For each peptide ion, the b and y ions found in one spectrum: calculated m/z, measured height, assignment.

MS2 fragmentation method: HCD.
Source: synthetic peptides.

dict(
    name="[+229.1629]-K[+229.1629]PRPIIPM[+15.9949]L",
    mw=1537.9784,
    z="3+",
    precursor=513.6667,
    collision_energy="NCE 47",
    mz_values=[132.10,279.14,294.22,342.74,376.19,420.79,469.32,525.86,582.41,587.43,630.93,684.48,1050.72],
    intensity_values=[150,180,410,40,140,390,410,999,280,250,60,10,30],
    annotation=["y1","y2","b1^2","b2^2","y3","b3^2","b4^2","b5^2","b6^2","b1","b7^2","b2","b5"]
)

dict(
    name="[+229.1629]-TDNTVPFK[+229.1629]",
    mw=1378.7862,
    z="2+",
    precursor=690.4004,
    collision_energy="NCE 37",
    mz_values=[331.22,376.28,446.24,523.34,560.29,620.40,661.34,719.47,760.40,820.51,857.46,934.56,1004.53,1049.58],
    intensity_values=[80,230,300,50,120,999,410,100,430,40,10,90,40,30],
    annotation=["b1","y1","b2","y2","b3","y3","b4","y4","b5","y5","b6","y6","b7","y7"]
)

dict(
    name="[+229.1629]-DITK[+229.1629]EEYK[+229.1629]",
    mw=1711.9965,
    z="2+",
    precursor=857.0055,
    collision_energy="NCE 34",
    mz_values=[345.20,376.28,458.28,539.34,587.84,628.37,668.38,684.91,797.42,1045.63,1174.67,1255.73,1337.74,1368.81],
    intensity_values=[470,430,150,270,90,150,160,999,170,210,240,170,120,110],
    annotation=["b1","y1","b2","y2","b6^2","y6^2","y3","y7^2","y4","b5","b6","y6","b7","y7"]
)

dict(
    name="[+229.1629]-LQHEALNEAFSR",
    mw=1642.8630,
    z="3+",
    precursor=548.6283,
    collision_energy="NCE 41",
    mz_values=[175.12,262.15,304.69,343.25,369.21,404.73,409.22,461.27,471.31,480.26,518.29,608.37,609.30,723.34,737.41,808.45,836.43,907.46,1036.51],
    intensity_values=[140,50,400,280,470,210,60,10,999,180,10,230,70,190,50,30,100,120,40],
    annotation=["y1","y2","b3^2","b1","b4^2","b5^2","y3","b6^2","b2","y4","b7^2","b3","y5","y6","b4","b5","y7","y8","y9"]
)

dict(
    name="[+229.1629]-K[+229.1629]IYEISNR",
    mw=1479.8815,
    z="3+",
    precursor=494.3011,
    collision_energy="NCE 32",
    mz_values=[175.12,294.22,350.76,376.19,432.29,489.28,496.81,553.35,596.87,618.32,653.89,781.38,894.47],
    intensity_values=[400,330,280,70,260,589,999,370,290,270,360,370,230],
    annotation=["y1","b1^2","b2^2","y3","b3^2","y4","b4^2","b5^2","b6^2","y5","b7^2","y6","y7"]
)

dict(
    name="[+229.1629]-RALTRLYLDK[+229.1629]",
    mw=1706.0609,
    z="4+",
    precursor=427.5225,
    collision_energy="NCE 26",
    mz_values=[193.64,276.52,368.57,376.28,406.26,444.60,491.30,569.35,604.39,625.89,661.41,666.40],
    intensity_values=[143,95,95,666,190,904,999,95,238,143,190,190],
    annotation=["b1^2","b5^3","b7^3","y1","b8^3","b9^3","y2","y7^2","y3","y8^2","y9^2","b9^2"]
)

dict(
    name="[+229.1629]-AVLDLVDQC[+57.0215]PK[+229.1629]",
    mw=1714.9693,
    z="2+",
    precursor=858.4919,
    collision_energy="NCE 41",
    mz_values=[301.21,376.28,400.28,473.33,513.36,628.39,633.36,741.47,761.42,840.54,876.44,955.57,975.51,1083.62,1088.60,1203.62,1243.66,1316.71],
    intensity_values=[679,180,470,739,170,999,140,280,130,110,100,190,40,50,40,20,10,20],
    annotation=["b1","y1","b2","y2","b3","b4","y3","b5","y4","b6","y5","b7","y6","b8","y7","y8","b9","y9"]
)

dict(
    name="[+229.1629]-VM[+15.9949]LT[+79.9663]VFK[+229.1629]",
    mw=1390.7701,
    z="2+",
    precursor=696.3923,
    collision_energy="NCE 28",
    mz_values=[329.24,376.28,476.27,523.34,589.36,622.41,770.37,803.43,869.44,916.51,1016.51,1063.55],
    intensity_values=[400,410,170,569,250,999,60,20,50,50,70,80],
    annotation=["b1","y1","b2","y2","b3","y3","b4","y4","b5","y5","b6","y6"]
)

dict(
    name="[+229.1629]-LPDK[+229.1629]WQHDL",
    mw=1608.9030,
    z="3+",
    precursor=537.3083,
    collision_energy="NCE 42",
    mz_values=[132.10,247.13,343.25,384.19,456.80,549.84,555.33,613.87,634.34],
    intensity_values=[40,50,549,160,999,440,340,360,10],
    annotation=["y1","y2","b1","y3","b4^2","b5^2","b3","b6^2","y8^2"]
)